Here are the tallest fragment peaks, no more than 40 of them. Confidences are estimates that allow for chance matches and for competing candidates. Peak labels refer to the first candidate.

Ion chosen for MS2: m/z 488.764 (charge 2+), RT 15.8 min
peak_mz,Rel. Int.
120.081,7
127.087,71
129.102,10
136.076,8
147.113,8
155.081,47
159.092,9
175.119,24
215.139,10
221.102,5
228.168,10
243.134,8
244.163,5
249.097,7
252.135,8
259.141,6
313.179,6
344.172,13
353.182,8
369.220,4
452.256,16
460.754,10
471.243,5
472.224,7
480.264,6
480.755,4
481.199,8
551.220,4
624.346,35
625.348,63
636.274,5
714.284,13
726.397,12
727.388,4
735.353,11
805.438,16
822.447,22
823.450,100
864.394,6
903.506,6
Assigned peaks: y(1) = 175.119, y(6) = 624.346, y(8) = 822.447, b(2) = 155.081, b(3) = 252.135, b(4) = 353.182, a(2) = 127.087
Leading candidate: GPPTPASPPR
Estimated confidence: 0.99
Elemental formula: C43H69N13O13
Monoisotopic mass: 975.5138 Da
Bond coverage: 4 of 9
Observed mass: 975.513 Da

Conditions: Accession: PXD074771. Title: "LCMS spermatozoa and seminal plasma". The biological source of the sample is Equus caballus. Sample conditions: material: seminal plasma. The peptides come from proteins digested with trypsin. MS/MS on Q Exactive HF, fragmentation by HCD.